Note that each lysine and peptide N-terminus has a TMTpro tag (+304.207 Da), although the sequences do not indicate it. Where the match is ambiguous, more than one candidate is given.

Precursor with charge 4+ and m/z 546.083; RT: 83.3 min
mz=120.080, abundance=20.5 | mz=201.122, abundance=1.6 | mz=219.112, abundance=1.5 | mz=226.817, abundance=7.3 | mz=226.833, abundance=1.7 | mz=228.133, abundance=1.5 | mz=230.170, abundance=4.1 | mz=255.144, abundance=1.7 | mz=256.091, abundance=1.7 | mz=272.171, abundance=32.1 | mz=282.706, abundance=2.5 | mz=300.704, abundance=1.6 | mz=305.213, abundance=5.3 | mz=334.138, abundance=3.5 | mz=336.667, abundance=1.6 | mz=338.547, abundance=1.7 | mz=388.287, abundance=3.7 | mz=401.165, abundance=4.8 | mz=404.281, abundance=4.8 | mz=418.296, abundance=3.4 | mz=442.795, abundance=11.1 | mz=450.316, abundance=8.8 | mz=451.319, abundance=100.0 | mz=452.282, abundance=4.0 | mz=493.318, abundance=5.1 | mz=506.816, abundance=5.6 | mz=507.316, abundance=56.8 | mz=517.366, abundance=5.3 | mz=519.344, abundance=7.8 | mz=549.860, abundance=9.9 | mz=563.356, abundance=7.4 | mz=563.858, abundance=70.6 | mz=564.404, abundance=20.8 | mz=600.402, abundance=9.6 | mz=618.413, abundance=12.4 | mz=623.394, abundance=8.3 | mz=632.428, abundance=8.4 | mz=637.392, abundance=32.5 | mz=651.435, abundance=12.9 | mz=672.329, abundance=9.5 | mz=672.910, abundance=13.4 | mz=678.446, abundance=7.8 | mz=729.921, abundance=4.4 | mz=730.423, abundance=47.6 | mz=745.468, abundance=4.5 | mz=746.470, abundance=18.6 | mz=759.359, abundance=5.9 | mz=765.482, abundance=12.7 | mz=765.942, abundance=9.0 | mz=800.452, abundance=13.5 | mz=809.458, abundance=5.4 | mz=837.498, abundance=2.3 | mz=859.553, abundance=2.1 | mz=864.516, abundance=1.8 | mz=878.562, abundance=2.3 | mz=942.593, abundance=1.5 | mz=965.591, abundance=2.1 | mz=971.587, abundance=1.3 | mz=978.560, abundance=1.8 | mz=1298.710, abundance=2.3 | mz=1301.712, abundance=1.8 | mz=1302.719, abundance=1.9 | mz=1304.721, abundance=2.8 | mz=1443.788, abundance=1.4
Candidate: FKELFADASIK
Assignment confidence: high
Mods: only the fixed ones; Calculated mass: 2180.3027 Da; Matched intensity: 64%; Observed mass: 2180.303 Da; Order taken from the database: none
Peak assignments:
mz=120.080, abundance=20.5, ann=imm. F | mz=201.122, abundance=1.6, ann=SI internal | mz=219.112, abundance=1.5, ann=FA internal | mz=226.817, abundance=7.3, ann=unassigned | mz=226.833, abundance=1.7, ann=unassigned | mz=228.133, abundance=1.5, ann=unassigned | mz=230.170, abundance=4.1, ann=unassigned | mz=255.144, abundance=1.7, ann=unassigned | mz=256.091, abundance=1.7, ann=unassigned | mz=272.171, abundance=32.1, ann=unassigned | mz=282.706, abundance=2.5, ann=y(2)++ | mz=300.704, abundance=1.6, ann=unassigned | mz=305.213, abundance=5.3, ann=tag ion | mz=334.138, abundance=3.5, ann=FAD internal | mz=336.667, abundance=1.6, ann=unassigned | mz=338.547, abundance=1.7, ann=unassigned | mz=388.287, abundance=3.7, ann=unassigned | mz=401.165, abundance=4.8, ann=unassigned | mz=404.281, abundance=4.8, ann=unassigned | mz=418.296, abundance=3.4, ann=unassigned | mz=442.795, abundance=11.1, ann=b(2)++ | mz=450.316, abundance=8.8, ann=unassigned | mz=451.319, abundance=100.0, ann=y(1) | mz=452.282, abundance=4.0, ann=b(1) | mz=493.318, abundance=5.1, ann=unassigned | mz=506.816, abundance=5.6, ann=unassigned | mz=507.316, abundance=56.8, ann=b(3)++ | mz=517.366, abundance=5.3, ann=unassigned | mz=519.344, abundance=7.8, ann=unassigned | mz=549.860, abundance=9.9, ann=unassigned | mz=563.356, abundance=7.4, ann=unassigned | mz=563.858, abundance=70.6, ann=b(4)++ | mz=564.404, abundance=20.8, ann=y(2) | mz=600.402, abundance=9.6, ann=unassigned | mz=618.413, abundance=12.4, ann=unassigned | mz=623.394, abundance=8.3, ann=unassigned | mz=632.428, abundance=8.4, ann=unassigned | mz=637.392, abundance=32.5, ann=b(5)++ | mz=651.435, abundance=12.9, ann=y(3) | mz=672.329, abundance=9.5, ann=unassigned | mz=672.910, abundance=13.4, ann=b(6)++ | mz=678.446, abundance=7.8, ann=unassigned | mz=729.921, abundance=4.4, ann=unassigned | mz=730.423, abundance=47.6, ann=b(7)++ | mz=745.468, abundance=4.5, ann=unassigned | mz=746.470, abundance=18.6, ann=unassigned | mz=759.359, abundance=5.9, ann=unassigned | mz=765.482, abundance=12.7, ann=unassigned | mz=765.942, abundance=9.0, ann=b(8)++ | mz=800.452, abundance=13.5, ann=b(9)-H2O++ | mz=809.458, abundance=5.4, ann=b(9)++ | mz=837.498, abundance=2.3, ann=y(5) | mz=859.553, abundance=2.1, ann=unassigned | mz=864.516, abundance=1.8, ann=unassigned | mz=878.562, abundance=2.3, ann=unassigned | mz=942.593, abundance=1.5, ann=unassigned | mz=965.591, abundance=2.1, ann=unassigned | mz=971.587, abundance=1.3, ann=unassigned | mz=978.560, abundance=1.8, ann=unassigned | mz=1298.710, abundance=2.3, ann=unassigned | mz=1301.712, abundance=1.8, ann=unassigned | mz=1302.719, abundance=1.9, ann=unassigned | mz=1304.721, abundance=2.8, ann=unassigned | mz=1443.788, abundance=1.4, ann=unassigned

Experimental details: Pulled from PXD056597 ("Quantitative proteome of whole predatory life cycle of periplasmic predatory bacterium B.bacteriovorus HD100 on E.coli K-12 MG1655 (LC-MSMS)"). The specimen is from Bdellovibrio bacteriovorus HD100. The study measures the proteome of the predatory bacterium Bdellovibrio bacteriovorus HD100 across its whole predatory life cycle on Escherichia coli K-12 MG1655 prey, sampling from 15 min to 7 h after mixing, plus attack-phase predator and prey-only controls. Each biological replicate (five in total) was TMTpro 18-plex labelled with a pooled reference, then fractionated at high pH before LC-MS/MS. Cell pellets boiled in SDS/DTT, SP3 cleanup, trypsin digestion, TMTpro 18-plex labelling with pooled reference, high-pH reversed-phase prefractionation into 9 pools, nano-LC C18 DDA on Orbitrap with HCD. Sample conditions: strain: HD100 and K-12 MG1655; material: cell pellet; genotype: wild type; medium: Ca/HEPES buffer. Proteins were cut into peptides with trypsin. Spectrometer: Orbitrap Fusion Lumos.